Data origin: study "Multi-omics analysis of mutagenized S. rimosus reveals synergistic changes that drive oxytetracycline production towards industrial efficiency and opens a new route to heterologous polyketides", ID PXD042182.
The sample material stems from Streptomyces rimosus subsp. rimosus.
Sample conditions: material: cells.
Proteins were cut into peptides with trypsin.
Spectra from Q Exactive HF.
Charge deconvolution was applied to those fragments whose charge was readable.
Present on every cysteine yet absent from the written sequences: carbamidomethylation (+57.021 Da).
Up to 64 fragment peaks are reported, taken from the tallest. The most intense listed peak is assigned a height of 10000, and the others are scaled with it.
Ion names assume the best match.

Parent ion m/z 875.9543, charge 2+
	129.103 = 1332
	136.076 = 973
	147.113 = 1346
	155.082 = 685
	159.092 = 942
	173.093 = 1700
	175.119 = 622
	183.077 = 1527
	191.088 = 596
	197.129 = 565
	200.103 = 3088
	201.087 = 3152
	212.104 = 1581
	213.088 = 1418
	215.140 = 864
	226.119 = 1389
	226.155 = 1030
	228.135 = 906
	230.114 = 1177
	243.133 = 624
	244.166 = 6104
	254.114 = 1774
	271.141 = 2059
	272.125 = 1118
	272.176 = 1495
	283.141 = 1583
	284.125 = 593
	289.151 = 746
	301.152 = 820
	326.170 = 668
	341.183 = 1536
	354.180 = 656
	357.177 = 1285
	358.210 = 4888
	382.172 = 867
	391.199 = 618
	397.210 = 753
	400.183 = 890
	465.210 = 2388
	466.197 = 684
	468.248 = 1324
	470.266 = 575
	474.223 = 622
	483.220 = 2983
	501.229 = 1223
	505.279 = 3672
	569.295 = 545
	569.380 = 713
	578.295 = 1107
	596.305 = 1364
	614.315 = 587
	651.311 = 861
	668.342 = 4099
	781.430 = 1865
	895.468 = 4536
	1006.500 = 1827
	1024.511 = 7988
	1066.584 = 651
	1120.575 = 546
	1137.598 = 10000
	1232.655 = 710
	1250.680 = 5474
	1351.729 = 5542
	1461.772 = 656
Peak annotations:
- y1 +K, 147.113
- y2 +P, 244.166
- y3 +N, 358.210
- y4 +F, 505.279
- y5 +Y, 668.342
- y6 +L, 781.430
- y7 +N, 895.468
- y8 +E, 1024.511
- y9 +L, 1137.598
- y10 +L, 1250.680
- y11 +T, 1351.729
- b2 +EA, 201.087
- b3 +A, 272.125
- b4 +Q, 400.183
- b5 +T, 501.229
- b6 +L, 614.315
- y1-H2O, 129.103
- y2-H2O, 226.155
- y3-NH3, 341.183
- y5-NH3, 651.311
- y8-H2O, 1006.500
- y9-NH3, 1120.575
- y12-H2O, 1461.772
- b2-H2O, 183.077
- b3-H2O, 254.114
- b4-H2O, 382.172
- b5-H2O, 483.220
- b6-H2O, 596.305
- a2, 173.093
- internal TL-H2O, 197.129
- internal AQ, 200.103
- internal NP, 212.104
- internal TL, 215.140
- internal NL, 228.135
- internal QT, 230.114
- internal LE, 243.133
- internal AAQ, 271.141
- internal AQT-H2O, 283.141
- internal AQT, 301.152
- internal LEN, 357.177
- internal NLY, 391.199
- internal LLEN, 470.266
- immonium Y, 136.076
Top candidate: EAAQTLLENLYFNPK (prob. 0.99)
Modified residues: none
Formula: C80H123N19O25
Calculated mass: 1749.8938 Da
Explained intensity: 83%
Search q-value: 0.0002
From protein: DNA-directed RNA polymerase subunit beta (rpoB, A0ABY3Z409)
Order not shown by the fragments: E1-A2